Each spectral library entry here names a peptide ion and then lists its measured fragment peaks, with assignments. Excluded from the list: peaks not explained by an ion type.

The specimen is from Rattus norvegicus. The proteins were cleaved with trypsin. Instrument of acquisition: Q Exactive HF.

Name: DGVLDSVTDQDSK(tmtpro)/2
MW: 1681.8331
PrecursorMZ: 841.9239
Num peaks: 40
159.11 4 internal-SV-CO
173.06 8 b2
187.11 3 internal-SV
201.12 3 internal-VT
203.07 4 internal-DS
217.08 3 internal-TD
229.12 7 internal-LD
244.09 3 internal-DQ
244.13 15 a3
272.12 58 b3
298.14 11 internal-LDS-H2O
305.21 7 intact tag
316.15 10 internal-LDS
328.19 3 internal-VLD
385.21 10 b4
403.18 4 internal-DSVT
451.32 25 y1
472.24 3 a5
482.22 4 b5-H2O
500.24 6 b5
538.35 55 y2
559.27 3 a6
569.26 8 b6-H2O
587.27 6 b6
653.38 40 y3
668.33 3 b7-H2O
763.43 4 y4-H2O
764.41 22 y4-NH3
781.44 38 y4
878.45 3 y5-H2O
896.46 45 y5
979.50 9 y6-H2O
980.49 4 y6-NH3
997.51 100 y6
1096.58 20 y7
1165.60 3 y8-H2O
1183.61 21 y8
1280.63 4 y9-H2O
1298.64 20 y9
1411.72 5 y10
How sure: very strong, 99%

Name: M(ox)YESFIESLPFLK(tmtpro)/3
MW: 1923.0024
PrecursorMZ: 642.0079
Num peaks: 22
120.08 24 F immonium
136.08 10 Y immonium
217.13 47 internal-PF-CO
245.13 28 internal-PF
283.11 11 a2
305.21 10 intact tag
311.11 18 b2
440.15 26 b3
451.32 100 y1
509.17 12 b4-H2O
527.18 8 b4
564.40 89 y2
646.25 7 a5
656.24 20 b5-H2O
674.25 13 b5
711.47 55 y3
723.34 5 b6-CH4SO
759.34 4 a6
787.33 12 b6
808.52 93 y4
916.37 5 b7
985.40 6 b8-H2O
How sure: very strong, 99%

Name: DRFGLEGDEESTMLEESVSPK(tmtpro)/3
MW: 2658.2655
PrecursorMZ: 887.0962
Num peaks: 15
274.69 13 y2++
305.21 15 intact tag
451.32 47 y1
548.37 100 y2
635.41 69 y3
734.47 13 y4
890.40 15 b8
1019.44 12 b9
1148.49 27 b10
1217.51 14 b11-H2O
1318.56 37 b12-H2O
1336.57 25 b12
1439.61 14 a13
1467.61 43 b13
1580.69 18 b14
How sure: very strong, 99%

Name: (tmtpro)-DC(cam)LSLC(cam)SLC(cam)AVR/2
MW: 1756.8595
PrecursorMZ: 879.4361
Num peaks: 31
175.12 7 y1
257.16 1 y2-NH3
305.21 2 intact tag
345.22 1 y3
361.15 1 internal-C(cam)LS
420.24 7 b1
488.23 1 y4-NH3
505.26 1 y4
552.28 1 a2
580.27 3 b2
665.36 2 a3
693.36 4 b3
705.37 2 y6
762.38 2 b4-H2O
780.39 5 b4
865.40 4 y7
865.48 1 a5
870.43 2 precursor-H2O++
875.46 3 b5-H2O
893.47 4 b5
978.49 3 y8
1053.50 2 b6
1065.52 8 y9
1122.53 2 b7-H2O
1140.54 3 b7
1178.60 4 y10
1253.62 2 b8
1320.62 1 y11-H2O
1338.63 22 y11
1413.65 1 b9
1757.87 100 precursor
How sure: very strong, 99%

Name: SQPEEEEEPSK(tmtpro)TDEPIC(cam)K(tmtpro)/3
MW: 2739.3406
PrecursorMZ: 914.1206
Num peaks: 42
199.07 2 b2-NH3
199.11 9 internal-PE-CO
216.10 17 b2
227.10 18 internal-PE
241.08 5 internal-EE-H2O
259.09 7 internal-EE
305.21 5 intact tag
338.13 2 internal-PEE-H2O
356.15 21 internal-PEE
370.12 4 internal-EEE-H2O
388.14 5 internal-EEE
451.32 11 y1
485.19 15 internal-PEEE
611.35 30 y2
614.23 12 internal-PEEEE
617.39 3 internal-PSK(tmtpro)
718.44 3 internal-PSK(tmtpro)T
724.44 7 y3
743.27 16 internal-PEEEEE
821.49 55 y4
833.47 11 internal-PSK(tmtpro)TD
932.52 10 y5-H2O
950.53 14 y5
962.51 17 internal-PSK(tmtpro)TDE
1065.56 9 y6
1166.61 11 y7
1598.91 7 y8
1667.94 4 y9-H2O
1685.94 7 y9
1764.98 7 y10-H2O
1782.99 100 y10
1894.02 10 y11-H2O
1912.03 15 y11
2023.07 4 y12-H2O
2041.08 13 y12
2152.11 4 y13-H2O
2170.12 11 y13
2281.15 4 y14-H2O
2299.16 11 y14
2428.21 5 y15
2507.25 8 y16-H2O
2525.26 32 y16
How sure: very strong, 99%